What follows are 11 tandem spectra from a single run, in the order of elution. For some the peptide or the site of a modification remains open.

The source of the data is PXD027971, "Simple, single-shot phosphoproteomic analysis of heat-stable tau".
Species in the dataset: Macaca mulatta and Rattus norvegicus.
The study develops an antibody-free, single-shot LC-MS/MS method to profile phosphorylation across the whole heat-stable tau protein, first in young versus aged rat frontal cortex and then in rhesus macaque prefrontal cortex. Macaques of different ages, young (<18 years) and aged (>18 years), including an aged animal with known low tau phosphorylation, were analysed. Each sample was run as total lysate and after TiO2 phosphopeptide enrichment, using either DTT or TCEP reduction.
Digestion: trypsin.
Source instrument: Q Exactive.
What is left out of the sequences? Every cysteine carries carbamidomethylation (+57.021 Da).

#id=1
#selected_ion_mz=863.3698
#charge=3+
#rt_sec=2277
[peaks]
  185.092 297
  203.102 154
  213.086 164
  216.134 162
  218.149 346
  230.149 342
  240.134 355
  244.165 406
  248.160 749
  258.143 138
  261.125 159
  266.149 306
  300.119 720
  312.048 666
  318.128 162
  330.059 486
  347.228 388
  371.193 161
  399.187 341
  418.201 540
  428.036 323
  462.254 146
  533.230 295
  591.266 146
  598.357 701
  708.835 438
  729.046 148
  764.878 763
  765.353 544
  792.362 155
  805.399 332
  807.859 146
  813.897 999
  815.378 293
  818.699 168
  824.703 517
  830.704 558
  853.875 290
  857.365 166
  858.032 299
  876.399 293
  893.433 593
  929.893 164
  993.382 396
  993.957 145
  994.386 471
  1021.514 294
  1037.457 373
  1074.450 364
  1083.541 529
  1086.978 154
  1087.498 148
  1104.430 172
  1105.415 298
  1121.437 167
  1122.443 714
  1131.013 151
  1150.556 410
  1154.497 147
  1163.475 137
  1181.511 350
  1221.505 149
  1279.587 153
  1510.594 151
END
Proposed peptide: ETSVSKEDT(ph)DHEEKTSNEDVTK
Estimated confidence: near certain
Modified residues: phosphorylation on T9 | Calculated monoisotopic mass: 2587.0810 Da | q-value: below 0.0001 | Observed mass: 2587.088 Da | Stretches of unproven order: E1-S3, V4-D8, T9-D10, S16-E18
Peak identities:
203.102  a2
213.086  b2-H2O
230.149  y2-H2O
248.160  y2
300.119  b3-H2O
318.128  b3
347.228  y3
399.187  b4-H2O
462.254  y4
708.835  y12 2+
792.362  y7
807.859  y14-H3PO4 2+
830.704  prec-H3PO4 3+
857.365  prec-H2O 3+
876.399  b8
893.433  y8
929.893  y16-H3PO4 2+
993.957  y17-H3PO4 2+
1021.514  y9
1037.457  y18-H3PO4 2+
1074.450  b10-H3PO4
1086.978  y19-H3PO4 2+
1121.437  b19 2+
1150.556  y10
1221.505  b21 2+
1279.587  y11

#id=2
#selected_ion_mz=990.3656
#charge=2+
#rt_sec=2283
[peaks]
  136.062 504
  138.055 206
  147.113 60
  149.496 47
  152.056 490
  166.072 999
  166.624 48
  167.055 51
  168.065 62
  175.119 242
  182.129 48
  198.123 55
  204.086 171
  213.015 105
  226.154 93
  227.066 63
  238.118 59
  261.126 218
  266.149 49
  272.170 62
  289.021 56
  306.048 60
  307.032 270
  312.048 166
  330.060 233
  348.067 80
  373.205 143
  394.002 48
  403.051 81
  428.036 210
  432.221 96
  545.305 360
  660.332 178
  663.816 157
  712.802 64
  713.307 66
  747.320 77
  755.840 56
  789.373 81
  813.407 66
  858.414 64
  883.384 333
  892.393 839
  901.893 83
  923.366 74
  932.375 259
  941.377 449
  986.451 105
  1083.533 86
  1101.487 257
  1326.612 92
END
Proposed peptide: GTDDS(ph)PKDS(ph)QEDLQER
Estimated confidence: near certain
Modified residues: phosphorylation on S5 and phosphorylation on S9 | Calculated monoisotopic mass: 1978.7194 Da | Observed mass: 1978.717 Da | Stretches of unproven order: G1-S5, P6-Q10, Q14-E15
Peak identities:
175.119  y1
432.221  y3
545.305  y4
660.332  y5
663.816  y11-H3PO4 2+
712.802  y11 2+
713.307  y11 2+ 13C
747.320  y12-H3PO4 2+
789.373  y6
941.377  prec-H3PO4 2+
986.451  y8-H3PO4
1101.487  y9-H3PO4

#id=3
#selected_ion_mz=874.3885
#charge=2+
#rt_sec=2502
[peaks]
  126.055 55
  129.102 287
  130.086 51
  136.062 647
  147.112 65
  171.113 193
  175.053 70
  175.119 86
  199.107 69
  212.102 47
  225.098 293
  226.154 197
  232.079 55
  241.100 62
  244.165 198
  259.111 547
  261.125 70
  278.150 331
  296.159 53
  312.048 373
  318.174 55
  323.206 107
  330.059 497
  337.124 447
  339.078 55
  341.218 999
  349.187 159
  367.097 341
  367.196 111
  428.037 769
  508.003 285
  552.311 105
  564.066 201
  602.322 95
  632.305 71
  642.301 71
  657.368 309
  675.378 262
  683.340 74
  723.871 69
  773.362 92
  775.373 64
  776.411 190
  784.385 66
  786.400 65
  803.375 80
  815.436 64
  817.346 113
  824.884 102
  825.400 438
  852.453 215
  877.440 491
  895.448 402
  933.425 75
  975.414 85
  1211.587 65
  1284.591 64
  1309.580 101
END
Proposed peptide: TPPAPKT(ph)PPS(ph)SGEPPK
Estimated confidence: toss-up
Next best: TPPAPKT(ph)PPSS(ph)GEPPK (toss-up)
The doubt is over which residue is modified.
Observed mass: 1746.762 Da
Peak identities for the first candidate:
129.102  y1-H2O
130.086  y1-NH3
147.112  y1
171.113  a2
199.107  b2
226.154  y2-H2O
244.165  y2
278.150  b3-H2O
296.159  b3
323.206  y3-H2O
341.218  y3
349.187  b4-H2O
367.196  b4
642.301  y12-H3PO4 2+
675.378  b7-H3PO4
683.340  y7-H3PO4
773.362  b7
825.400  prec-H3PO4 2+
877.440  y9-H3PO4
975.414  y9
1309.580  b13-H3PO4

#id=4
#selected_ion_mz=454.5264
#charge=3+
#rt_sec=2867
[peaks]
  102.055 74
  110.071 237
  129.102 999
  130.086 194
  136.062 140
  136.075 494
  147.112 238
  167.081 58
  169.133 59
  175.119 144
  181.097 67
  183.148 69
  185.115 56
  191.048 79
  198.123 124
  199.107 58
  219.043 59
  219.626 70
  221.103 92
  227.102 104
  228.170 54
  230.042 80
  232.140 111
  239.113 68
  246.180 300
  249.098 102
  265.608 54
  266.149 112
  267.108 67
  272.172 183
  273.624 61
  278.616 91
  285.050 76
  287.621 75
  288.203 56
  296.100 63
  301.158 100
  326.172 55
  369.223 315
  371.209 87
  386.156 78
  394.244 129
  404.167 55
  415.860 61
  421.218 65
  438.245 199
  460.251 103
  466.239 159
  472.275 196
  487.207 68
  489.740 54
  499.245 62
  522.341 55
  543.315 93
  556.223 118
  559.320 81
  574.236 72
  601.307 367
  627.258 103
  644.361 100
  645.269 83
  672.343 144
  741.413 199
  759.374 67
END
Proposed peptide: EHHTSAYS(ph)PPR
Estimated confidence: near certain
Modified residues: phosphorylation on S8 | Calculated monoisotopic mass: 1360.5561 Da | Observed mass: 1360.557 Da | Stretches of unproven order: E1-H2, T4-S8
Peak identities:
102.055  a1
110.071  imm. H
136.075  imm. Y
175.119  y1
185.115  y3 2+
219.626  y4-H3PO4 2+
239.113  a2
249.098  b2-H2O
267.108  b2
272.172  y2
287.621  b5-H2O 2+
301.158  y5-H3PO4 2+
369.223  y3
386.156  b3-H2O
404.167  b3
438.245  y4-H3PO4
487.207  b4-H2O
499.245  y9-H3PO4 2+
574.236  b5-H2O
601.307  y5-H3PO4
645.269  b6-H2O
672.343  y6-H3PO4
759.374  y7-H3PO4

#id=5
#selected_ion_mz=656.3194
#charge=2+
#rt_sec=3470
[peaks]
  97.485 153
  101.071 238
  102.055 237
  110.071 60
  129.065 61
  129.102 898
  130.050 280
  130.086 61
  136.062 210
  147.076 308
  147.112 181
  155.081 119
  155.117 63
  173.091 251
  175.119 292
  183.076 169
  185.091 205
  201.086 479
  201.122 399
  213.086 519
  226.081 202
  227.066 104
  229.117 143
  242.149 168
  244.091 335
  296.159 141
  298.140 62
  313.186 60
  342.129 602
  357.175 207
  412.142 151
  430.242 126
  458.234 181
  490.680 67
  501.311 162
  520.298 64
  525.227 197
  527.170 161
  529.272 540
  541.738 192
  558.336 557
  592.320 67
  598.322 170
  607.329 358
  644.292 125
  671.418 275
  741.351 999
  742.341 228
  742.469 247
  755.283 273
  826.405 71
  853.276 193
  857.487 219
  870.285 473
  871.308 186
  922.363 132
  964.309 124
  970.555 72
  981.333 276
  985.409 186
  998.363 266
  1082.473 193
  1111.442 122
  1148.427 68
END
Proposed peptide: SSS(ph)LDALGPTRK
Estimated confidence: likely
Next best: S(ph)SSLDALGPTRK (long shot); SS(ph)SLDALGPTRK (long shot)
The doubt is over which residue is modified.
Observed mass: 1310.624 Da
Peak identities for the first candidate:
129.102  y1-H2O
130.086  y1-NH3
147.076  a2
147.112  y1
242.149  ALG internal
244.091  b3-H3PO4
357.175  b4-H3PO4
501.311  y4
520.298  y10-H3PO4 2+
558.336  y5
607.329  prec-H3PO4 2+
671.418  y6
857.487  y8
970.555  y9

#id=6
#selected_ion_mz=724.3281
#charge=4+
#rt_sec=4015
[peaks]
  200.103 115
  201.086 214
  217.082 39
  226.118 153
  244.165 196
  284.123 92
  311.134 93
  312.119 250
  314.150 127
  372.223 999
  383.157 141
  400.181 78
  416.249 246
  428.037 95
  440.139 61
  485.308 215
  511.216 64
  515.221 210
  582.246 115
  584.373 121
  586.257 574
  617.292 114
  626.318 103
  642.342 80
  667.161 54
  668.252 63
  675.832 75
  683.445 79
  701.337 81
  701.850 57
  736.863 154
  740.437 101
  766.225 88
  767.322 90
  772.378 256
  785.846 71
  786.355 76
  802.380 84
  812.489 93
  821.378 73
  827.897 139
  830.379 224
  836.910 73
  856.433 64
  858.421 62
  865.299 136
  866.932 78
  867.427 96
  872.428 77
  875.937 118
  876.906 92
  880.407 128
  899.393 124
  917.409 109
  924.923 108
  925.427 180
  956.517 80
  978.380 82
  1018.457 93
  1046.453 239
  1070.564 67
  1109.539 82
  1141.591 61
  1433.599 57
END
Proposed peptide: RGEGDAPFSEPGTTNTQRPSS(ph)PEPATK
Estimated confidence: toss-up
Next best: RGEGDAPFSEPGTTNTQRPS(ph)SPEPATK (long shot); RGEGDAPFSEPGT(ph)TNTQRPSSPEPATK (long shot); RGEGDAPFSEPGTT(ph)NTQRPSSPEPATK (long shot)
The doubt is over which residue is modified.
Observed mass: 2893.283 Da
Peak identities for the first candidate:
284.123  DAP internal
416.249  y4
515.221  b5
586.257  b6
642.342  y6
802.380  a8
830.379  b8
875.937  y17-H3PO4 2+
899.393  b9-H2O
917.409  b9
924.923  y17 2+
925.427  y17 2+ 13C
1018.457  a10
1046.453  b10

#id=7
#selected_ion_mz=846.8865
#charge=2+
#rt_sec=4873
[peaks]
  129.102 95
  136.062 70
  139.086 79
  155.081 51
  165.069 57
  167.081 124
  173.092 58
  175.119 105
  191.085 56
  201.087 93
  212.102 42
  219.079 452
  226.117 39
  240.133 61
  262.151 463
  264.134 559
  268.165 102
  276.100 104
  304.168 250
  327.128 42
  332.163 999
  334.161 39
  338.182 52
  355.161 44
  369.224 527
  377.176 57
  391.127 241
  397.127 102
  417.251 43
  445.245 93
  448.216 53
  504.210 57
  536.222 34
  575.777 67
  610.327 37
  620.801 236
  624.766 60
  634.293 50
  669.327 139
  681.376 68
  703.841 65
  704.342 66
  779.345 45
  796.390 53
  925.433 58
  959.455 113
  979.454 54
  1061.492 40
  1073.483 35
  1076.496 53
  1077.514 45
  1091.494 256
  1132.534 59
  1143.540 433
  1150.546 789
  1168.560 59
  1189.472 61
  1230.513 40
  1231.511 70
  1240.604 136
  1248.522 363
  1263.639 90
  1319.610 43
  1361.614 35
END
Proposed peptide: M(ox)ALLPQEDATAS(ph)PPR
Estimated confidence: near certain
Modified residues: oxidation on M1 and phosphorylation on S12 | Calculated monoisotopic mass: 1691.7590 Da | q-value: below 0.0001 | Observed mass: 1691.758 Da | Stretches of unproven order: M1-A2, P5-D8, A9-A11
Peak identities:
155.081  b2-CH4SO
173.092  AT internal
175.119  y1
191.085  a2
219.079  b2
226.117  PQ internal
268.165  b3-CH4SO
304.168  a3
332.163  b3
355.161  PQE internal
369.224  y3
417.251  a4
445.245  b4
536.222  y4
575.777  y11-H3PO4 2+
610.327  y6-H3PO4
624.766  y11 2+
779.345  y7
796.390  y8-H3PO4
925.433  y9-H3PO4
1150.546  y11-H3PO4
1230.513  y11-H2O
1248.522  y11
1263.639  y12-H3PO4
1361.614  y12

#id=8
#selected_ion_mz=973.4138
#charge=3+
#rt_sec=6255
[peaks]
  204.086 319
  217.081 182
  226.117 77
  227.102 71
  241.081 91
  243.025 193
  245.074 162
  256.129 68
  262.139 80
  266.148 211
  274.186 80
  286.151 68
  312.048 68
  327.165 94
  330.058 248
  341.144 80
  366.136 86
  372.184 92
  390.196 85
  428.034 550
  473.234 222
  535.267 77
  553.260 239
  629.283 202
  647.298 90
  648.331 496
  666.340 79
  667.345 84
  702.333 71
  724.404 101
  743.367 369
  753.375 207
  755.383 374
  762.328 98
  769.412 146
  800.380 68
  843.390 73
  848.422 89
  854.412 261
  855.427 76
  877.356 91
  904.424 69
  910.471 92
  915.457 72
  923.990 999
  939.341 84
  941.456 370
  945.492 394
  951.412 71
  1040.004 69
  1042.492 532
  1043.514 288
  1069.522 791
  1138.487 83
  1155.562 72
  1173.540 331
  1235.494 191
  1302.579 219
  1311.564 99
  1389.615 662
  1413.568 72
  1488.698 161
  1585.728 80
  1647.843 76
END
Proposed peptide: SEKQSS(ph)PDQVS(ph)PVSEMTSTSLYQDK
Estimated confidence: likely
Next best: SEKQS(ph)SPDQVS(ph)PVSEMTSTSLYQDK (long shot)
The doubt is over which residue is modified.
Observed mass: 2917.220 Da
Peak identities for the first candidate:
217.081  b2
262.139  y2
327.165  b3-H2O
341.144  PDQ internal
372.184  y3-H2O
390.196  y3
473.234  b4
553.260  y4
629.283  b6-H3PO4
648.331  y5-H2O
666.340  y5
753.375  y6
854.412  y7
939.341  b8
941.456  y8
1042.492  y9
1173.540  y10
1235.494  b11-H3PO4
1302.579  y11
1389.615  y12
1488.698  y13
1585.728  y14

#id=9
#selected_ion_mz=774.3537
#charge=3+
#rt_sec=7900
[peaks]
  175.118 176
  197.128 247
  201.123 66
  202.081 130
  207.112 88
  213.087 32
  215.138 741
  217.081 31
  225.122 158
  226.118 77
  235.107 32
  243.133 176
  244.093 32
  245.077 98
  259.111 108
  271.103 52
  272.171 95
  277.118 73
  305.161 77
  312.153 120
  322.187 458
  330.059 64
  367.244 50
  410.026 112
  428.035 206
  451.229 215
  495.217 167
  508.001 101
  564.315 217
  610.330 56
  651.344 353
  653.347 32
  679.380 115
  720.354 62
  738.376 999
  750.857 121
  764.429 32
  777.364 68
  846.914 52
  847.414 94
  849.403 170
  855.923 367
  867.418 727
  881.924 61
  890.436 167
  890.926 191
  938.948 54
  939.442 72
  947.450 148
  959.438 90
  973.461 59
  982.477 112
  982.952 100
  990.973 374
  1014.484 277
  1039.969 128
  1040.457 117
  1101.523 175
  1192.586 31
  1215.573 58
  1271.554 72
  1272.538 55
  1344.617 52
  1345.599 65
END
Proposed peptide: ELSNS(ph)PLRENSFESSLEFR
Estimated confidence: near certain
Modified residues: phosphorylation on S5 | Calculated monoisotopic mass: 2320.0373 Da | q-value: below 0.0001 | Observed mass: 2320.039 Da | Stretches of unproven order: E1-L2, S3-S5, P6-L7
Peak identities:
175.118  y1
201.123  LS internal
202.081  SN internal
207.112  SF-CO internal
215.138  a2
217.081  ES internal
225.122  b2-H2O
226.118  y3 2+
235.107  SF internal
243.133  b2
244.093  EN internal
277.118  FE internal
305.161  y2-NH3
312.153  b3-H2O
322.187  y2
367.244  PLR internal
451.229  y3
564.315  y4
610.330  PLREN internal
651.344  y5
738.376  y6
750.857  y12 2+
846.914  y14-H2O 2+
847.414  y14-NH3 2+
849.403  y7-H2O
855.923  y14 2+
867.418  y7
890.436  y15-H3PO4 2+
947.450  y16-H3PO4 2+
959.438  b8-H2O
990.973  y17-H3PO4 2+
1014.484  y8
1039.969  y17 2+
1101.523  y9
1215.573  y10
1344.617  y11

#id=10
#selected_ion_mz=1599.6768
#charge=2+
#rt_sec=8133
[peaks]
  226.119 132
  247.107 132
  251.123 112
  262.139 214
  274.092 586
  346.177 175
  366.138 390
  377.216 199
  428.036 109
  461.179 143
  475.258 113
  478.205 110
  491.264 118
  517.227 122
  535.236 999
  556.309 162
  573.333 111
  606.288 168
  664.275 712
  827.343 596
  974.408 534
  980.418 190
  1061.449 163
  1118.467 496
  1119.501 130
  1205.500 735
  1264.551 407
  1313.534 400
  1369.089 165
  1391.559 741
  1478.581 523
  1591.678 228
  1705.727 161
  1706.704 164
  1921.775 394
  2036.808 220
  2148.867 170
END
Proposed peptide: YT(ph)VPLPSPVQDSENLSGESGSFYEGTDDK
Estimated confidence: toss-up
Next best: YTVPLPS(ph)PVQDSENLSGESGSFYEGTDDK (toss-up)
The doubt is over which residue is modified.
Observed mass: 3197.339 Da
Peak identities for the first candidate:
247.107  b2-H3PO4
262.139  y2
346.177  b3-H3PO4
461.179  y4-NH3
517.227  y5-H2O
535.236  y5
556.309  b5-H3PO4
664.275  y6
827.343  y7
974.408  y8
1061.449  y9
1118.467  y10
1205.500  y11
1264.551  y24-NH3 2+
1369.089  y26-H2O 2+
1391.559  y13
1478.581  y14
1591.678  y15
1705.727  y16
1921.775  y18
2036.808  y19

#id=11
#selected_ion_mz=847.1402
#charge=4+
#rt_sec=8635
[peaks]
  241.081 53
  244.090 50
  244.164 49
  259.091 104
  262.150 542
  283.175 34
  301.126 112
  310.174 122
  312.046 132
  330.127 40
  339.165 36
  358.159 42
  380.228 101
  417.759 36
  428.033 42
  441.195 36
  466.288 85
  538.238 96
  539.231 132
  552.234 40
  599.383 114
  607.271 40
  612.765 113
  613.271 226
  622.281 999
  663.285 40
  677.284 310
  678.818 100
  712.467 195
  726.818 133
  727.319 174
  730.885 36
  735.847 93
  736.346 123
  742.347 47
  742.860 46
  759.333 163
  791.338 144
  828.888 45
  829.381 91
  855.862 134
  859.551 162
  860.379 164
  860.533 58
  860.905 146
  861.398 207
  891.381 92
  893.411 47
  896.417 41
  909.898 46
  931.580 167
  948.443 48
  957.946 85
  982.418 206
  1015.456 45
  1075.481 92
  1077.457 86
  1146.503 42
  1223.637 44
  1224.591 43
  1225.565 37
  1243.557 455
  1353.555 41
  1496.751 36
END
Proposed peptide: KKASALLFSS(ph)DEEDQWNIPASQTHSASDSR
Estimated confidence: toss-up
Next best: KKASALLFS(ph)SDEEDQWNIPASQTHSASDSR (toss-up)
The doubt is over which residue is modified.
Observed mass: 3384.532 Da
Peak identities for the first candidate:
241.081  EE-H2O internal
244.090  DQ internal
259.091  EE internal
262.150  y2
301.126  WN internal
538.238  y10 2+
599.383  b6
613.271  y12-H2O 2+
622.281  y6
678.818  y13 2+
712.467  b7
735.847  y14 2+
736.346  y14 2+ 13C
759.333  y7
828.888  y15 2+
860.379  y8
1075.481  y10
1146.503  y11
1243.557  y12